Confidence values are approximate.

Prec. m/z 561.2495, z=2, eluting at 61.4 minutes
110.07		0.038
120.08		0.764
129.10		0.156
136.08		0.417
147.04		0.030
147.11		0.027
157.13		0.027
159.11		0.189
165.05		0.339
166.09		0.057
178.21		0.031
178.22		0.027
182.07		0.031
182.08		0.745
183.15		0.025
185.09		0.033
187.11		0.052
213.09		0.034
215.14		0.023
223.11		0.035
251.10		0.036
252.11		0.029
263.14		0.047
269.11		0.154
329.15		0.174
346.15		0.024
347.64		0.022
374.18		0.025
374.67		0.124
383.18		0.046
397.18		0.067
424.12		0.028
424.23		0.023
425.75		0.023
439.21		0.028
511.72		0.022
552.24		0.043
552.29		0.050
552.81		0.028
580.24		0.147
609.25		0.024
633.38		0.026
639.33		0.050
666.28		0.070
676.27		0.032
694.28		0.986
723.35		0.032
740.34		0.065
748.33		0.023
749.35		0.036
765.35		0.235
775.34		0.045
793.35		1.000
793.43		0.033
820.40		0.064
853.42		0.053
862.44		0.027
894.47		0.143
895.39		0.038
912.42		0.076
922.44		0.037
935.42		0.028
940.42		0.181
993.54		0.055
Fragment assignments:
182.08  y1+
329.15  y2+
213.09  b2+
580.24  b5+
694.28  b6+
347.64  b6++
793.35  b7+
397.18  b7++
940.42  b8+
676.27  b6-H2O+
775.34  b7-H2O+
185.09  a2+
666.28  a6+
765.35  a7+
912.42  a8+
552.24  parent-H2O++
252.11  int(HN)
110.07  H immonium
120.08  F immonium
136.08  Y immonium
Possible sequences:
- [Gln->pyro-Glu]-QTETHNVFY (confidence 98%)
Modified residues: cyclisation to pyroglutamate on the N-terminus
Formula: C51H68N12O17
Calculated mass: 1120.4825 Da
Precursor mass error: +1.7 ppm
Cleavages seen: 5 of 8
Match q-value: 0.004
Protein match: Interleukin-13 receptor subunit alpha-1 (IL13RA1, P78552)
Residues: 268-276
Species: Homo sapiens
Order not fixed by the main ion series: Q1-T2, E3-H5
Apparently also in the isolation window: SVDPHGFISY (2+), giving b2+ 187.11, y2+ 269.11, y6+ 723.35, b7+ 740.34, y7+ 820.40, b8+ 853.42, y8+ 935.42

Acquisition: Species sampled: Homo sapiens. Sample details: extract: HLA-I bound peptides (immunoprecipitation). The peptides were not produced by a protease digestion step. Recorded with HCD fragmentation (instrument: Orbitrap Fusion Lumos).